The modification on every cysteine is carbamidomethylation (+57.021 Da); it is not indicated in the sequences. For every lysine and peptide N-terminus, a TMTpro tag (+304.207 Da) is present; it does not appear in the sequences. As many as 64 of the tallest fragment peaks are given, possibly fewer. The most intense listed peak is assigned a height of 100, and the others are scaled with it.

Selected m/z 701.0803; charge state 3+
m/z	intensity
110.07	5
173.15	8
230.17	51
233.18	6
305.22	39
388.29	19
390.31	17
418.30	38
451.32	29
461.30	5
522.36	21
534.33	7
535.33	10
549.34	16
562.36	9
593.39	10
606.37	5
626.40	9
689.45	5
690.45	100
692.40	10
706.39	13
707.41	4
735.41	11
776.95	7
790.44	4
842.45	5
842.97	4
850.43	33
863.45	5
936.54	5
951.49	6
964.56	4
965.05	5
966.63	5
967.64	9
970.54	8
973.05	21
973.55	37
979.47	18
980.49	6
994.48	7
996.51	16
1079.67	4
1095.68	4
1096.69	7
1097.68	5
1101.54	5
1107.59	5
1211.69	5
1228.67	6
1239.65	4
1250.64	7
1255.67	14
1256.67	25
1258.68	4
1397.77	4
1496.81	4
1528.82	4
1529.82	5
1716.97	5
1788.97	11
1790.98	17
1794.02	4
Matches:
1) LMGEDEKPAAK [99%]
PTMs: only the fixed ones
Elemental formula: C74[13C]21H160N16[15N]6O27S
Intensity explained: 47%
Bond coverage: 10 of 10
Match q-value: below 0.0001
Source protein: Prefoldin subunit 2 (Pfdn2, O70591)
Organism: Mus musculus
Observed mass: 2100.219 Da
Stretches of unproven order: none
Fragment ions: y(1) = 451.32; y(2) = 522.36; y(3) = 593.39; y(4) = 690.45; y(6)²⁺ = 626.40; y(9)²⁺ = 776.95; b(1) = 418.30; b(2) = 549.34; b(3) = 606.37; b(4) = 735.41; b(5) = 850.43; b(6) = 979.47; b(7)²⁺ = 706.39; b(9)²⁺ = 790.44; a(1) = 390.31; a(4) = 707.41; a(6) = 951.49; intact tag = 305.22

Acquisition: The sample was sourced from Mus musculus. Experimental condition: material: medial prefrontal cortex. Digestion protease: trypsin. Instrument: Orbitrap Fusion Lumos.